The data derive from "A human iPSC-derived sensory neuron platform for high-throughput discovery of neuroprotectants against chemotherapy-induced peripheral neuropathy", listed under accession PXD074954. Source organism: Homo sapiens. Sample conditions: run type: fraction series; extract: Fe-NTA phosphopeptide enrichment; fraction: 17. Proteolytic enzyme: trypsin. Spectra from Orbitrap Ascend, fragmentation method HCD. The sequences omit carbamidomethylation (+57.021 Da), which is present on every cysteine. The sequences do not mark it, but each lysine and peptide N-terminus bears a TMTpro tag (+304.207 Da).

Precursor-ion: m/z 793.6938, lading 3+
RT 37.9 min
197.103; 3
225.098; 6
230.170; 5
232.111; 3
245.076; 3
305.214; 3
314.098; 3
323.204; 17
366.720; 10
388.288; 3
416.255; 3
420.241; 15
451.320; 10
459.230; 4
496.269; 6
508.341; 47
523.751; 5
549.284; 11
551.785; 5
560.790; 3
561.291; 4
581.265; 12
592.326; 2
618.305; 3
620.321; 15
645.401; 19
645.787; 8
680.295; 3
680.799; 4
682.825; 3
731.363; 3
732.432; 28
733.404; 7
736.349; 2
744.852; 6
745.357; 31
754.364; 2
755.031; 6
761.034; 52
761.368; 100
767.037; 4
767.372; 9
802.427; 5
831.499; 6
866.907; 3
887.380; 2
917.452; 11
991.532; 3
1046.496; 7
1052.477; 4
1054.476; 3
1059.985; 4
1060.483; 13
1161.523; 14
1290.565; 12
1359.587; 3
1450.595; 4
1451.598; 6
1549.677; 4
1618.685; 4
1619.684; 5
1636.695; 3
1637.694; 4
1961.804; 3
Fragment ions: SH-CO internal 197.103, SH internal 225.098, DE internal 245.076, whole tag 305.214, y3++ 323.204, y4++ 366.720, y5++ 416.255, b1 420.241, y1 451.320, y6++ 496.269, y2 508.341, b2 549.284, y7-H2O++ 551.785, y7++ 560.790, y7++ isotope 561.291, a3 592.326, y8++ 618.305, b3 620.321, y3 645.401, y9++ 682.825, y4 732.432, b4 733.404, parent-H3PO4+++ 761.034, parent-H3PO4+++ isotope 761.368, b5-H3PO4 802.427, y5 831.499, y13-H3PO4++ 866.907, b13-H3PO4++ 887.380, b6-H3PO4 917.452, y6 991.532, b7-H3PO4 1046.496, b8-H3PO4 1161.523, b9-H3PO4 1290.565, b10-H3PO4 1450.595, b10-H3PO4 isotope 1451.598, b11-H3PO4 1549.677, b12-H3PO4 1636.695, b12-H3PO4 isotope 1637.694
Possible identities:
  DEALS[+79.9663]DEDECVSHGK - firm
Mods: phosphorylation on S5; Molecular formula: C82[13C]14H154N21[15N]4O40PS; Intensity explained: 75%; Backbone bonds with an ion: 13 of 14; Protein match: Thioredoxin domain-containing protein 6 (NME9, Q86XW9); Protein positions: 131-145; Protein's organism: Homo sapiens; Observed mass: 2378.060 Da; Residues whose order the peaks leave open: S5-D6